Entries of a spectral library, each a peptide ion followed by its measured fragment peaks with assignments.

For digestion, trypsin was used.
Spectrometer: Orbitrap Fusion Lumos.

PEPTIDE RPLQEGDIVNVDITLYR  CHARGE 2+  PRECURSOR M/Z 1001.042
157.11=13 y(1)-H2O
175.12=43 y(1)
321.16=21 y(2)-NH3
624.35=16 b(5)
665.40=119 y(5)
779.37=16 b(7)-NH3
796.39=84 b(7)
909.48=18 b(8)
992.04=37 parent-H2O 2+
1008.55=29 b(9)
1092.61=11 y(9)
1122.59=23 b(10)
1205.68=68 y(10)
1319.66=39 b(12)-NH3
1336.68=95 b(12)
1377.73=19 y(12)
1844.97=10 y(16)
1942.03=33
1957.06=21
1967.03=13
1984.05=334
2001.07=999 parent
Confidence: very strong, 99%

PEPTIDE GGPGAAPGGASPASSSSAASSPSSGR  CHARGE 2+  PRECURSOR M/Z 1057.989
115.09=27
117.73=10
127.09=12 int(GP-CO)
141.10=12 int(AP-CO)
155.08=64 int(GP)
165.04=11
169.10=15 int(AP)
172.11=119
175.12=19 y(1)
212.10=79 b(3)
213.86=12
226.12=75 int(PGA)
229.13=51
238.12=40 int(ASP-H2O)
239.87=11
243.11=12
243.15=24
255.14=55
256.13=13 int(ASP)
269.12=53 b(4)
269.16=28
283.14=93 int(GPGA)
295.14=136
297.16=41 int(PGAA)
307.14=33
309.16=35
312.17=79 a(5)
338.18=46
340.16=206 b(5)
352.16=60
354.18=30
365.19=22
366.18=148
370.17=111 int(PGGAS)
383.20=142 a(6)
393.19=98 b(6)-H2O
411.20=205 b(6)
413.21=13
419.54=13
437.21=27
441.21=22
453.22=13
467.22=13 int(PGGASP)
486.23=28 y(5)-NH3
494.23=12
503.26=168 y(5)
508.25=14 b(7)
538.26=35
590.29=95 y(6)
600.92=12
622.30=24 b(9)
659.30=20 y(7)-H2O
665.33=13 a(10)
666.31=21
668.31=29 y(15) 2+
675.32=23 b(10)-H2O
677.32=118 y(7)
693.33=26 b(10)
694.32=15
712.33=25
748.35=104 y(8)
780.37=22 b(11)
781.35=13
797.04=12
819.40=61 y(9)
906.43=93 y(10)
993.46=127 y(11)
1000.96=14 y(24) 2+
1028.46=20
1080.49=128 y(12)
1167.52=130 y(13)
1238.56=67 y(14)
1317.60=27 y(15)-H2O
1335.61=620 y(15)
1367.14=13
1392.62=16
1404.63=24 y(16)-H2O
1422.64=142 y(16)
1423.66=58
1493.69=41 y(17)
1494.66=21
1550.71=69 y(18)
1607.70=55 y(19)
1608.73=19
1674.75=26
1686.76=99 y(20)-H2O
1704.77=999 y(20)
1775.81=80 y(21)
1776.84=21
Confidence: very strong, 99%

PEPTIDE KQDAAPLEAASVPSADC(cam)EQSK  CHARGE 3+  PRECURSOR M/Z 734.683
102.05=27 immonium E
120.08=105 b(2)-H2O 2+
129.10=57 y(1)-H2O
130.09=10 y(1)-NH3
141.07=11
147.11=22 y(1)
157.10=21 int(PS-CO)
165.10=22
183.15=16 int(PL-CO)
185.09=19 int(PS)
211.14=17 int(PL)
212.10=53
234.14=12 y(2)
258.11=19 int(EQ)
262.14=20
276.13=25
290.08=12 int(C(cam)E)
340.19=84 int(PLE)
341.14=12
344.19=12 a(3)
345.18=11 y(3)-NH3
362.20=17 y(3)
371.16=30 int(PSAD)
373.17=17
389.22=16
391.18=10
401.11=11
405.22=10
411.23=37 int(APLE)
418.14=10 int(C(cam)EQ)
443.22=14 b(4)
454.23=10
462.22=24
476.25=20
482.26=27 int(PLEAA)
491.24=16 y(4)
498.26=10 b(10) 2+
514.26=196 b(5)
541.78=15 b(11) 2+
551.28=21
575.21=14
585.30=11
611.31=82 b(6)
651.27=72 y(5)
660.23=37 int(PSADC(cam)E)
724.40=151 b(7)
750.30=24
766.30=44 y(6)
788.29=34
837.34=76 y(7)
853.44=308 b(8)
855.43=17
875.32=22
893.32=21
910.34=47
924.37=86 y(8)
924.48=113 b(9)
924.50=27
995.52=19 b(10)
1003.41=56 y(9)-H2O
1021.42=999 y(9)
1039.38=67
1064.54=255 b(11)-H2O
1082.55=44 b(11)
1150.42=21
1167.44=18
1181.62=36 b(12)
1207.52=31 y(11)
1314.51=17
Confidence: very strong, 99%

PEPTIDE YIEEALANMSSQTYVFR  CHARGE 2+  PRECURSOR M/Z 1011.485
102.05=18 immonium E
102.73=13
103.17=13
108.36=13
112.09=13 immonium R-NH3
121.67=16
136.08=313 immonium Y
158.09=17 y(1)-NH3
165.92=18
175.12=158 y(1)
178.19=69
201.09=49 int(EA)
215.14=37 int(IE-CO)
230.20=26
231.10=27 int(EE-CO)
235.11=26
241.08=52 int(EE-H2O)
243.13=79 int(IE)
246.09=26 int(NM)
249.16=581 a(2)
259.09=142 int(EE)
275.17=49
277.15=260 b(2)
303.17=38
305.16=62 y(2)-NH3
312.12=96 int(EEA-H2O)
314.17=51 int(EAL)
317.22=46
322.19=151 y(2)
330.13=293 int(EEA)
348.19=47
367.20=23
372.18=65 int(IEE)
379.07=22
397.21=23
398.19=27
406.20=123 b(3)
415.22=28
421.25=86 y(3)
425.20=43
443.21=97 int(IEEA)
459.22=26
477.24=37
493.19=41
496.46=22
507.25=24
535.24=96 b(4)
561.26=60
570.25=26
578.28=60 a(5)
584.32=70 y(4)
588.27=26 b(5)-H2O
603.30=26
606.27=99 b(5)
674.34=41
677.31=33
685.37=127 y(5)
813.42=65 y(6)
900.45=228 y(7)
987.49=585 y(8)
1058.84=23
1118.53=393 y(9)
1205.30=25
1215.54=81 y(10)-NH3
1232.57=758 y(10)
1286.58=89 y(11)-NH3
1303.61=999 y(11)
1314.58=31
1399.67=38 y(12)-NH3
1416.69=473 y(12)
1470.71=27 y(13)-NH3
1487.74=173 y(13)
1488.72=76
1616.77=120 y(14)
1728.75=28
1745.80=63 y(15)
Confidence: very strong, 99%

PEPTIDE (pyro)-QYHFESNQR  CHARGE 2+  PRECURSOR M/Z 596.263
101.07=17 immonium Q
104.05=37
110.07=498 immonium H
112.09=21 immonium R-NH3
115.09=11
116.07=10
120.08=15 immonium F
129.10=32
136.08=23 immonium Y
145.10=20
147.11=10
158.09=26 y(1)-NH3
159.09=14
173.13=46
175.12=120 y(1)
187.14=15
191.08=22
201.12=19
219.08=21
247.11=40 a(2)
251.11=11
257.14=44
261.15=15
268.14=18
285.14=85
300.14=15
302.17=11
303.18=24 y(2)
329.12=15
329.19=78
330.14=14 int(SNQ)
368.17=25
384.17=297 a(3)
384.22=13
396.16=12
400.19=24 y(3)-NH3
412.16=638 b(3)
417.22=44 y(3)
450.21=27 y(7)-H2O 2+
450.70=17 y(7)-NH3 2+
464.21=15
487.23=18 y(4)-NH3
501.28=68
504.25=302 y(4)
516.77=12
523.23=12
531.24=110 a(4)
559.23=124 b(4)
578.32=21
585.29=15
590.63=54
590.96=37
593.80=116
602.30=22
615.28=87 y(5)-H2O
630.31=18
633.29=570 y(5)
640.36=13
660.27=15 a(5)
688.27=83 b(5)
697.40=19
705.87=10
727.37=49
744.33=17
757.29=20 b(6)-H2O
762.35=29 y(6)-H2O
763.33=32 y(6)-NH3
776.90=55
780.36=999 y(6)
793.40=32
798.91=25
807.39=17
811.90=16
816.40=22
820.42=137
889.36=13
917.42=446 y(7)
991.50=20
1080.49=16
1131.51=31
1173.50=110
1191.51=496 parent
1287.63=52
1325.67=27
1436.71=40
Confidence: very strong, 99%

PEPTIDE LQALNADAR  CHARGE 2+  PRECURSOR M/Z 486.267
101.07=12 immonium Q
102.05=12
104.05=25
110.07=15
113.07=15
120.08=18
129.10=70
130.09=36
131.08=27
131.12=241
136.08=102
141.10=59
147.11=71
157.13=20 int(AL-CO)
158.09=25 y(1)-NH3
159.08=24
159.09=11
169.10=129
172.11=16 int(QA-CO)
175.12=67 y(1)
181.10=35
182.09=10
183.15=11
185.13=13 int(AL)
186.09=14 int(NA)
186.12=35
190.08=15
197.13=15
200.10=16 int(QA)
204.13=93
208.10=54
214.15=17 a(2)
225.12=103 b(2)-NH3
228.13=10 int(LN)
229.13=19 y(2)-NH3
239.15=12
242.15=234 b(2)
242.18=13
246.16=425 y(2)
256.13=26
283.14=279
296.16=25 b(3)-NH3
299.17=28
301.15=134
313.19=123 b(3)
318.18=420
333.18=28
340.16=89
354.18=31
358.17=97
361.18=32 y(3)
372.19=55
389.21=183
399.20=40
400.18=36
420.21=49
420.72=55 y(8)-H2O 2+
421.22=60
432.22=57 y(4)
444.24=14
451.23=43
468.26=137
469.24=191
529.24=46 y(5)-NH3
533.29=12
535.28=13
546.26=187 y(5)
595.28=17
630.35=35
642.32=23 y(6)-NH3
647.31=18
648.32=22
659.34=255 y(6)
670.33=21
699.35=11
713.36=37 y(7)-NH3
727.35=41
730.38=999 y(7)
841.25=11
841.41=143 y(8)-NH3
858.45=61 y(8)
913.46=16
937.49=10
1168.62=46
1299.67=89
1356.68=128
Confidence: very strong, 99%